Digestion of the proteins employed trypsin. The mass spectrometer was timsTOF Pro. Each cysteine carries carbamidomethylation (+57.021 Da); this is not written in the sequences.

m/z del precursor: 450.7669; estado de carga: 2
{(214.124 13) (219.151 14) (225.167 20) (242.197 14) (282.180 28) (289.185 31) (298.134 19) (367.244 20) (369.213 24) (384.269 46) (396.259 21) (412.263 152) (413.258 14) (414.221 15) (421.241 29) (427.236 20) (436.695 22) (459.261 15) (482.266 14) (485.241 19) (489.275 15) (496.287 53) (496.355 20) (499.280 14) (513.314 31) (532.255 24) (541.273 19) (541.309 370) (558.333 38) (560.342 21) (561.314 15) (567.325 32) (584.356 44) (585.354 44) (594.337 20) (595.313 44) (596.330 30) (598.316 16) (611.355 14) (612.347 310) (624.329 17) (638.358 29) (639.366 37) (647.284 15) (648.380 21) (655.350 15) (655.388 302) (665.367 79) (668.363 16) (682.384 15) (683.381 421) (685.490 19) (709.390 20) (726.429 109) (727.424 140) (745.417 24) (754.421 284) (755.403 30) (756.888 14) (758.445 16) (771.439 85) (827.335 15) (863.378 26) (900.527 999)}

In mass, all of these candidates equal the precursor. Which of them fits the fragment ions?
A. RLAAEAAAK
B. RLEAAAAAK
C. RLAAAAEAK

A: RLAAEAAAK. Matching the b and y ions to the spectrum gives 7 for A, 5 for B and 4 for C.

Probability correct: 99%
Ion assignments:
- y3, 289.185
- y5, 489.275
- b4, 412.263
- b5, 541.309
- b6, 612.347
- b7, 683.381
- b8, 754.421
- b6-H2O, 594.337
- b6-NH3, 595.313
- b7-H2O, 665.367
- a2, 242.197
- a4, 384.269
- a5, 513.314
- a6, 584.356
- a7, 655.388
- a8, 726.429
- precursor, 900.527